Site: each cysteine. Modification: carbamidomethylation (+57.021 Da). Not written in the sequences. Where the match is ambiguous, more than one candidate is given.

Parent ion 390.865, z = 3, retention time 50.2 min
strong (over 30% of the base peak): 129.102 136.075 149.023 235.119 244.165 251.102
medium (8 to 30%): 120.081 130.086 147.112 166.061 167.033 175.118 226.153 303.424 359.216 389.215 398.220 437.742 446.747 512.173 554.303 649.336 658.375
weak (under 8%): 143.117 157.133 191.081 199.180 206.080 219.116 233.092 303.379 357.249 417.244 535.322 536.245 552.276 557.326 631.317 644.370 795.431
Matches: {"DYPHTAELPK": "confident"}
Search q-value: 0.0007
Fragment annotation:
ion	m/z
y1-H2O	129.10
y1-NH3	130.09
immonium Y	136.08
y1	147.11
y2-H2O	226.15
internal PH	235.12
y2	244.17
a2	251.10
y3	357.25
y7-H2O++	389.22
y7++	398.22
y8-H2O++	437.74
y8++	446.75
internal PHTAE	536.25
y5	557.33
y6	658.38
y7	795.43

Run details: The peptides result from digestion with trypsin. The fragmentation method was HCD.